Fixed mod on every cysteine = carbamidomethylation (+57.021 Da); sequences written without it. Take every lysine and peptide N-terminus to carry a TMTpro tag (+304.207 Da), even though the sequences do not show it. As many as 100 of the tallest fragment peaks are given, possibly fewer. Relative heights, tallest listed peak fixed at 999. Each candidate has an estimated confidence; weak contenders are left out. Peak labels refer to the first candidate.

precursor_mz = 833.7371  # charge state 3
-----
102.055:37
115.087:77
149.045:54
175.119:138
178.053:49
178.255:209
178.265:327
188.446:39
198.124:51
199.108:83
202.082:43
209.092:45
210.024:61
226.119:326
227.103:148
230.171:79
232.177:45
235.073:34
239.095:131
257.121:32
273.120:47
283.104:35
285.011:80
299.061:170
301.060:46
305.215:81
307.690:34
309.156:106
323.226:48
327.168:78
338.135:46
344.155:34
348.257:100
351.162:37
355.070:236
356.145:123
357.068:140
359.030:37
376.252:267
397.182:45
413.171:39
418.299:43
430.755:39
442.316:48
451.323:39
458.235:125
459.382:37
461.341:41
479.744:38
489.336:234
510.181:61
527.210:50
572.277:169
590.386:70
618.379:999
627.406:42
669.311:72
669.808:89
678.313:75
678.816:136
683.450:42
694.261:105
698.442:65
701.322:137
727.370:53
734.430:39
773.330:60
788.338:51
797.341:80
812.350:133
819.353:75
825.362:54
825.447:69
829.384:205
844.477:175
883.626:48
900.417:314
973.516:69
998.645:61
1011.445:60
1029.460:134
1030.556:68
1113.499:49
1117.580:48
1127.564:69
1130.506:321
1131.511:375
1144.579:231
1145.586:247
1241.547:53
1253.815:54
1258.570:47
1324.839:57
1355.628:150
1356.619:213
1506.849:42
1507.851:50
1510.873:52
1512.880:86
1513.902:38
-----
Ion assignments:
618.379,b(3)+
1131.511,y(10)+ M+1
226.119,internal-PQ
1130.506,y(10)+
900.417,y(8)+
376.252,b(1)+
1145.586,b(8)+ M+1
489.336,b(2)+
1144.579,b(8)+
829.384,y(7)+
844.477,b(5)+
572.277,y(5)+
1355.628,y(12)+
227.103,internal-EP
175.119,y(1)+
701.322,y(6)+
1029.460,y(9)+
812.350,y(7)-NH3+
458.235,y(4)+
356.145,internal-EPE
309.156,internal-PQT-H2O
348.257,a(1)+
669.808,y(12)-NH3++
199.108,internal-EP-CO
305.215,whole tag
327.168,internal-PQT
819.353,y(15)-H2O++
678.313,y(12)++
669.311,y(12)-H2O++
590.386,a(3)+
973.516,b(6)+
1127.564,b(8)-NH3+
1011.445,y(9)-H2O+
1241.547,y(11)-NH3+
198.124,internal-PQ-CO
527.210,internal-PEEGN
1258.570,y(11)+
338.135,internal-EPE-H2O
397.182,internal-GNPQ
209.092,internal-EP-H2O
461.341,a(2)+
351.162,y(6)++
102.055,Imm-E
Peptide: ALEPEEGNPQTEAQENGPER
Match confidence: 0.99
PTMs: only the fixed ones
Calculated monoisotopic mass: 2498.1846 Da
Error: +2.0 ppm
Intensity explained: 61%
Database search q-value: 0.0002
Source protein: 17S U2 SnRNP complex component HTATSF1 (Htatsf1, Q8BGC0)
Species: Mus musculus
Measured neutral mass: 2498.189 Da
Order not shown by the fragments: P4-E5, G7-N8, G17-E19

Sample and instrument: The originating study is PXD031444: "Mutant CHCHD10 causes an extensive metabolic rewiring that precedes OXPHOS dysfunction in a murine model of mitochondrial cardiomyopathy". Organism of origin: Mus musculus. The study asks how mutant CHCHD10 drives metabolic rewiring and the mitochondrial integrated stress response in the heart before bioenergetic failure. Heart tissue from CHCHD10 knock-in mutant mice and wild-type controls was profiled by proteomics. The sample: material: heart. Digestion was done with trypsin. The measurements used Orbitrap Fusion Lumos as the mass spectrometer and HCD for fragmentation.